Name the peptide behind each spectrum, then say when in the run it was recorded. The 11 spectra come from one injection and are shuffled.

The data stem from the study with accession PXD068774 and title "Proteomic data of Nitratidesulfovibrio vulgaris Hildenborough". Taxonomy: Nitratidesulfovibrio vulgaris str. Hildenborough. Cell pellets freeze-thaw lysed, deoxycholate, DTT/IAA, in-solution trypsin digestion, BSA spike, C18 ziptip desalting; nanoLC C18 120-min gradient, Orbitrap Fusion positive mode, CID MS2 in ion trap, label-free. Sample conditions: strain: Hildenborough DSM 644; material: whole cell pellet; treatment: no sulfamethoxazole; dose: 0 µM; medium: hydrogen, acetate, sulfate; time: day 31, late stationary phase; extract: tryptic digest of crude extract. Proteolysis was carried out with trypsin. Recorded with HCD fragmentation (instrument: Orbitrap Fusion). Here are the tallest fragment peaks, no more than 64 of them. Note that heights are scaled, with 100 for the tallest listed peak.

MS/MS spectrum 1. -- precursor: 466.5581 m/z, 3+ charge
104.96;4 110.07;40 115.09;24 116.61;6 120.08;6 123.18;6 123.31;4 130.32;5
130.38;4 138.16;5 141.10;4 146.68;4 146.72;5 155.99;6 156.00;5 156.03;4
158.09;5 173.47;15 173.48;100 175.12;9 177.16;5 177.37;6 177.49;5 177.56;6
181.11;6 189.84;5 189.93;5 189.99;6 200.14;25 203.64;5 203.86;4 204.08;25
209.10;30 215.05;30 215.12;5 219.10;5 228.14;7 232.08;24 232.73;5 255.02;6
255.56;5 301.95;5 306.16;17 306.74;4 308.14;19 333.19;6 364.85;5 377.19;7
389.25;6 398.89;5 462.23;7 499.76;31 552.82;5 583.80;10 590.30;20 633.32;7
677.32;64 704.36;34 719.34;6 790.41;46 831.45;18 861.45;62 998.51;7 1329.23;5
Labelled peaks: {"y1 +R": 175.12, "y3 +TG": 333.19, "y4 +E": 462.23, "y6 +SQ": 677.32, "y7 +I": 790.41, "y8 +A": 861.45, "y9 +H": 998.51, "y9^2": 499.76, "y11^2 +PA": 583.80, "b2 +AC[+57.0215]": 232.08, "y1-NH3": 158.09, "y2-NH3": 215.12, "a2": 204.08, "internal-PAH": 306.16, "internal-PAHA": 377.19, "immonium H": 110.07}
Best candidate: AC[+57.0215]PAHAISQETGR - 0.99
Eluted at 45.6 min

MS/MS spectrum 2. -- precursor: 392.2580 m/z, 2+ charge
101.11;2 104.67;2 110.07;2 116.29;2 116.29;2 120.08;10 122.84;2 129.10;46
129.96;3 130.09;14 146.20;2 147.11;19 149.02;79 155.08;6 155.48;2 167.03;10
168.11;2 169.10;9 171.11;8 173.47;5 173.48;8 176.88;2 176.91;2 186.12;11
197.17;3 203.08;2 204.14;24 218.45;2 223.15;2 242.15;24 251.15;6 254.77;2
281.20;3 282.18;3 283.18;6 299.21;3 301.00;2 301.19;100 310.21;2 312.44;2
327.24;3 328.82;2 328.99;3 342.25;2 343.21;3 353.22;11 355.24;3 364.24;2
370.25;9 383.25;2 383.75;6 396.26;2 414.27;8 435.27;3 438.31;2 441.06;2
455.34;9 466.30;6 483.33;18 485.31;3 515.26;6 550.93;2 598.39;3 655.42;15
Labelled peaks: {"y1 +K": 147.11, "y2 +G": 204.14, "y3 +P": 301.19, "y4 +L": 414.27, "y5 +A": 485.31, "y6 +L": 598.39, "y7 +G": 655.42, "b2 +KG": 186.12, "b3 +L": 299.21, "b4 +A": 370.25, "b5 +L": 483.33, "y1-H2O": 129.10, "y1-NH3": 130.09, "y3-H2O": 283.18, "y4-H2O": 396.26, "b2-H2O": 168.11, "b2-NH3": 169.10, "b3-H2O": 281.20, "b3-NH3": 282.18, "b4-NH3": 353.22, "b5-NH3": 466.30, "a1": 101.11, "a4": 342.25, "a5": 455.34, "prec-H2O^2": 383.25, "prec-NH3^2": 383.75, "internal-PG": 155.08, "internal-GL": 171.11, "internal-GLA": 242.15, "internal-GLAL": 355.24}
Best candidate: KGLALPGK - 0.99
Eluted at 53.2 min

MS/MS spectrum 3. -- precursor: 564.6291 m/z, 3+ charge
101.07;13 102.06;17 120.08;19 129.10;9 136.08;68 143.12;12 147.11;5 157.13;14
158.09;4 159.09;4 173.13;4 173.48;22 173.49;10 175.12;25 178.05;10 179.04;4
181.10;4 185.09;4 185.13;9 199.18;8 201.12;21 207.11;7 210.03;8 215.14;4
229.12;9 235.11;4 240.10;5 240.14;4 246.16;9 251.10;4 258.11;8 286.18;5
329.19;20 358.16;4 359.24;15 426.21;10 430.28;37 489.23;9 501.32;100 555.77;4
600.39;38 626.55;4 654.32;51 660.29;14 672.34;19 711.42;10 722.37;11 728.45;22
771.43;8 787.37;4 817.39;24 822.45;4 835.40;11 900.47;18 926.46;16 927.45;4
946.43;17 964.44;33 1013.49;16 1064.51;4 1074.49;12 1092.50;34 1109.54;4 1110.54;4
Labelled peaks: {"y1 +R": 175.12, "y2 +A": 246.16, "y3 +L": 359.24, "y4 +A": 430.28, "y5 +A": 501.32, "y6 +V": 600.39, "y7 +Q": 728.45, "b6": 672.34, "b7 +Y": 835.40, "b8 +E": 964.44, "b9 +Q": 1092.50, "y1-NH3": 158.09, "y7-NH3": 711.42, "b4-H2O": 426.21, "b6-H2O": 654.32, "b7-H2O": 817.39, "b8-H2O": 946.43, "b9-H2O": 1074.49, "a1": 102.06, "a9": 1064.51, "internal-AL-CO": 157.13, "internal-AL": 185.13, "internal-ID-CO": 201.12, "internal-ID": 229.12, "internal-EQ-H2O": 240.10, "internal-EQ": 258.11, "immonium Q": 101.07, "immonium Y": 136.08}
Best candidate: ETGRIDYEQVAALAR - 0.99
Eluted at 72.5 min

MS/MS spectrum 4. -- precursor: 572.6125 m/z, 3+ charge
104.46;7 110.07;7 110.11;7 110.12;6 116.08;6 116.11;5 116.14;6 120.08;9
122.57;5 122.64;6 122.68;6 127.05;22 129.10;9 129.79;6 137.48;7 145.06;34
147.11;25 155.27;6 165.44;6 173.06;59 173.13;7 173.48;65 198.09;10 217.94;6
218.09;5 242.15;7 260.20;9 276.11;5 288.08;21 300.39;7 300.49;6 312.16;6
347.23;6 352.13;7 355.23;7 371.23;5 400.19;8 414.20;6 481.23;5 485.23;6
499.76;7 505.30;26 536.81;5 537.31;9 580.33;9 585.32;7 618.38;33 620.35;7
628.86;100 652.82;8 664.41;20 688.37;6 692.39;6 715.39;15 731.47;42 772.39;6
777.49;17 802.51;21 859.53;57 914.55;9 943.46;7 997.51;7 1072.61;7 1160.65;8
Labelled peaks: {"y1 +K": 147.11, "y2 +L": 260.20, "y5 +YLQ": 664.41, "y6 +L": 777.49, "y7 +H": 914.55, "y9 +SA": 1072.61, "y9^2": 536.81, "y10^2 +S": 580.33, "y11^2 +P": 628.86, "y14^2 +DGD": 772.39, "b2 +DG": 173.06, "b3 +D": 288.08, "y1-H2O": 129.10, "y3-NH3": 371.23, "y11-NH3^2": 620.35, "a2": 145.06, "internal-LQL": 355.23}
Best candidate: DGDGDPSSAHLYLQLK - 0.99
Eluted at 84.3 min

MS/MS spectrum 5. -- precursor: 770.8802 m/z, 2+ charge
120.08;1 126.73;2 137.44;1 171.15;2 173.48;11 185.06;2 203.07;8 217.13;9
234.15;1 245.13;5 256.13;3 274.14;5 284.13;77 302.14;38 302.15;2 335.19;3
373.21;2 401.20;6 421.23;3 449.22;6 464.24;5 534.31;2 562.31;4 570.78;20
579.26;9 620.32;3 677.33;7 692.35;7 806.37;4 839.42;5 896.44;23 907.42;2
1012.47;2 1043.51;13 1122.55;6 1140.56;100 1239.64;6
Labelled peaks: {"y2 +SK": 234.15, "y3 +T": 335.19, "y4 +E": 464.24, "y5 +D": 579.26, "y6 +I": 692.35, "y7 +F": 839.42, "y8 +G": 896.44, "y9 +F": 1043.51, "y10 +P": 1140.56, "y10^2": 570.78, "y11 +V": 1239.64, "y11^2": 620.32, "b2 +DS": 203.07, "b3 +V": 302.14, "b4 +V": 401.20, "y10-H2O": 1122.55, "b2-H2O": 185.06, "b3-H2O": 284.13, "a3": 274.14, "a4": 373.21, "internal-PF-CO": 217.13, "internal-PF": 245.13, "internal-PFG": 302.15, "internal-PFGF": 449.22, "internal-PFGFI": 562.31, "internal-PFGFID": 677.33, "immonium F": 120.08}
Best candidate: DSVVPFGFIDETSK - 0.99
Eluted at 85.8 min

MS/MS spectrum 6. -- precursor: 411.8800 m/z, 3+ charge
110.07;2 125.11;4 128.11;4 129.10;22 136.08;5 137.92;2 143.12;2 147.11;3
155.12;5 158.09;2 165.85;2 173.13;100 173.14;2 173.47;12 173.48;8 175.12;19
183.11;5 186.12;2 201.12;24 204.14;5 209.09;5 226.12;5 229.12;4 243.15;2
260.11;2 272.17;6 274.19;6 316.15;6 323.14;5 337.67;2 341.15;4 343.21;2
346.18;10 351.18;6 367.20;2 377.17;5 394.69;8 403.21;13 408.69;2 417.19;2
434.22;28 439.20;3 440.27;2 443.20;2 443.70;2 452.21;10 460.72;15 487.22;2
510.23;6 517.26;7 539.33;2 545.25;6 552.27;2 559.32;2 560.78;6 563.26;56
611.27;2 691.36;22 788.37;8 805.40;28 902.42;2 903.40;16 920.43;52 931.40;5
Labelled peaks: {"y1 +R": 175.12, "y2 +V": 274.19, "y3 +C[+57.0215]": 434.22, "y4 +E": 563.26, "y5 +K": 691.36, "y5^2": 346.18, "y6 +N": 805.40, "y6^2": 403.21, "y7 +D": 920.43, "y7^2": 460.72, "y8^2 +I": 517.26, "y9^2 +S": 560.78, "b2 +LS": 201.12, "y1-NH3": 158.09, "y3-NH3": 417.19, "y4-H2O": 545.25, "y5-NH3^2": 337.67, "y6-NH3": 788.37, "y6-NH3^2": 394.69, "y7-H2O": 902.42, "y7-NH3": 903.40, "y7-NH3^2": 452.21, "y9-NH3^2": 552.27, "b2-H2O": 183.11, "a2": 173.13, "internal-ID": 229.12, "internal-NK": 243.15, "internal-C[+57.0215]V": 260.11, "internal-SID": 316.15, "internal-DNKE": 487.22}
Best candidate: LSIDNKEC[+57.0215]VR - 0.99
Eluted at 39.0 min

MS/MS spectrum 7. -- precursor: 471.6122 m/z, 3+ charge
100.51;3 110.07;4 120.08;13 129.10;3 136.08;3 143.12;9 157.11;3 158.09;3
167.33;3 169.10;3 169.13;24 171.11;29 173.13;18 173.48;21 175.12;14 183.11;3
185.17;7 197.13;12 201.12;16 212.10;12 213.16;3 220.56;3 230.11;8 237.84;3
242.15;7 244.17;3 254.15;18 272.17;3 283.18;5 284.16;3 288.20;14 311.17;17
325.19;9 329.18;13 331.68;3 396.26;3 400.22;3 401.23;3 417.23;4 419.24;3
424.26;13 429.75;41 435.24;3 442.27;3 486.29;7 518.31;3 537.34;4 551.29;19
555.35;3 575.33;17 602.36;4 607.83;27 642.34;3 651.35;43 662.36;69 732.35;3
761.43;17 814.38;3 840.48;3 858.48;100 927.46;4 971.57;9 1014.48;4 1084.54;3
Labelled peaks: {"y1 +R": 175.12, "y5": 518.31, "y6 +G": 575.33, "y7 +S": 662.36, "y7^2": 331.68, "y8 +V": 761.43, "y9 +P": 858.48, "y9^2": 429.75, "y10 +I": 971.57, "y10^2": 486.29, "b2 +LG": 171.11, "b3 +A": 242.15, "b5 +TV": 442.27, "b6 +I": 555.35, "y1-H2O": 157.11, "y1-NH3": 158.09, "y9-H2O": 840.48, "b4-H2O": 325.19, "b5-H2O": 424.26, "b6-H2O": 537.34, "a2": 143.12, "internal-PV-CO": 169.13, "internal-TV-CO": 173.13, "internal-TV-H2O": 183.11, "internal-VI-CO": 185.17, "internal-PV": 197.13, "internal-TV": 201.12, "internal-GAT-H2O": 212.10, "internal-VI": 213.16, "internal-GAT": 230.11, "internal-PVS": 284.16, "internal-GATV": 329.18}
Best candidate: LGATVIPVSGGGTKR - 0.99
Eluted at 73.1 min

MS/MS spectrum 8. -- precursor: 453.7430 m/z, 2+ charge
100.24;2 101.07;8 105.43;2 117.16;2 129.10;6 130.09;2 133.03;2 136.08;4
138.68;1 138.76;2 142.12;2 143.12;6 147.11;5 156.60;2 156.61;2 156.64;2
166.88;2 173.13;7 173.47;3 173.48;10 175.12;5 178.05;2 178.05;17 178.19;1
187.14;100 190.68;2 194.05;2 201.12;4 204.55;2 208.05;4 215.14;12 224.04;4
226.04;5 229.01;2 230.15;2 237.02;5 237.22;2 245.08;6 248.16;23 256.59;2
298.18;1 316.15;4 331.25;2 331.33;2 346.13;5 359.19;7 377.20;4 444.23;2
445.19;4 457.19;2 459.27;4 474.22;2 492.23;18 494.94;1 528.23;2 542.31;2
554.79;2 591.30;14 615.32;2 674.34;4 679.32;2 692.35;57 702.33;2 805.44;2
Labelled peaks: {"y1 +K": 147.11, "y2 +T": 248.16, "y3 +E": 377.20, "y4 +D": 492.23, "y5 +V": 591.30, "y6 +T": 692.35, "y7 +L": 805.44, "b2 +TL": 215.14, "y1-H2O": 129.10, "y1-NH3": 130.09, "y2-H2O": 230.15, "y3-H2O": 359.19, "y4-H2O": 474.22, "y6-H2O": 674.34, "b3-H2O": 298.18, "a2": 187.14, "internal-TV-CO": 173.13, "internal-TV": 201.12, "internal-DE": 245.08, "internal-TVD": 316.15, "internal-DET": 346.13, "internal-TVDE": 445.19}
Best candidate: TLTVDETK - 0.99
Eluted at 16.4 min

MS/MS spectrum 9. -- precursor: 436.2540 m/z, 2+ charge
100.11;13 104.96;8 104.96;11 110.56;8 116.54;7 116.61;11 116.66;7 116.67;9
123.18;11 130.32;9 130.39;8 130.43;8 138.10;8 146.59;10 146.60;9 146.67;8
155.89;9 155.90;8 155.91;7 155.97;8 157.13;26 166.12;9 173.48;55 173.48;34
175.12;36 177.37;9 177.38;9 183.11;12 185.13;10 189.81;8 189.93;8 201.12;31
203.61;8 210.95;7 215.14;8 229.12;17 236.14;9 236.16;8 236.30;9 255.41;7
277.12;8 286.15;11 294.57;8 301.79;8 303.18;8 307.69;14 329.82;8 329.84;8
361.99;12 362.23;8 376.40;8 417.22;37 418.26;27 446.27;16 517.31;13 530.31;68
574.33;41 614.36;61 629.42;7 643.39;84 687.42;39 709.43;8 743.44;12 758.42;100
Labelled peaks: {"y1 +R": 175.12, "y2 +Q": 303.18, "y3 +N": 417.22, "y4 +L": 530.31, "y5 +I": 643.39, "y6 +D": 758.42, "b2 +ID": 229.12, "y2-NH3": 286.15, "a2": 201.12}
Best candidate: IDILNQR - 0.99
Eluted at 38.0 min

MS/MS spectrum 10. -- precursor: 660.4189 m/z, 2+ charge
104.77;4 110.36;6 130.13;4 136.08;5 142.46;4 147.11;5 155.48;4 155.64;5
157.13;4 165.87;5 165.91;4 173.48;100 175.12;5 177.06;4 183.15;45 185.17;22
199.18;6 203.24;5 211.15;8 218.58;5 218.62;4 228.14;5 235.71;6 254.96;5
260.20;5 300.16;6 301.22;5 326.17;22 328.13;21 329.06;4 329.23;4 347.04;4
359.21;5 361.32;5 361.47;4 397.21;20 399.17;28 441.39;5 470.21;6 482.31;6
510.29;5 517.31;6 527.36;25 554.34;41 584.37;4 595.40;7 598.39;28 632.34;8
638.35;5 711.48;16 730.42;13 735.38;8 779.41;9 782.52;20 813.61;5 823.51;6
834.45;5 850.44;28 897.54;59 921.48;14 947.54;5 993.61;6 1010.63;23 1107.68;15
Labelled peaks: {"y1 +K": 147.11, "y2 +L": 260.20, "y5 +PAV": 527.36, "y6 +A": 598.39, "y7 +I": 711.48, "y8 +A": 782.52, "y9 +D": 897.54, "y10 +L": 1010.63, "y11 +P": 1107.68, "y11^2": 554.34, "a2": 185.17, "internal-LDA": 300.16, "internal-PLD": 326.17, "internal-PLDA": 397.21, "internal-PLDAI": 510.29}
Best candidate: VLPLDAIAPAVLK - 0.99
Likely co-fragmented peptide: AIASEVSMPFIVYNVPSR, charge 3, m/z 660.68; its peaks: y1 175.12, y3 359.21, y6 735.38, y7 834.45, y8 947.54
Eluted at 94.3 min

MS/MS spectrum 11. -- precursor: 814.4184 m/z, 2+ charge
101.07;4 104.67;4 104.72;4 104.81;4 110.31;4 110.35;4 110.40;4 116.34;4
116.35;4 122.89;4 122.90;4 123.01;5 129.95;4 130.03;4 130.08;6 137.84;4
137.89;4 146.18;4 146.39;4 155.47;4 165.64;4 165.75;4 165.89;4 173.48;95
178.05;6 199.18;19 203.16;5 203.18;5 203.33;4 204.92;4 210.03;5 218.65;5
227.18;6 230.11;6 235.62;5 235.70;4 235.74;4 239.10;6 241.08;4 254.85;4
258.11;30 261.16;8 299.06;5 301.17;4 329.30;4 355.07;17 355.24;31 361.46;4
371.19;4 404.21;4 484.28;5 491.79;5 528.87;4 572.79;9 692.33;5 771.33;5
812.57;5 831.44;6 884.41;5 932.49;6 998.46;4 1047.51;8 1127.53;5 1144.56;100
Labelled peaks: {"y2 +NK": 261.16, "y8": 831.44, "y9 +T": 932.49, "y10 +D": 1047.51, "y11 +P": 1144.56, "y11^2": 572.79, "b2 +II": 227.18, "b3 +Q": 355.24, "b4 +E": 484.28, "y11-NH3": 1127.53, "y13-H2O^2": 692.33, "a2": 199.18, "internal-IQE": 371.19, "immonium Q": 101.07}
Best candidate: IIQEPDTGQSNAINK - 0.99
Eluted at 29.4 min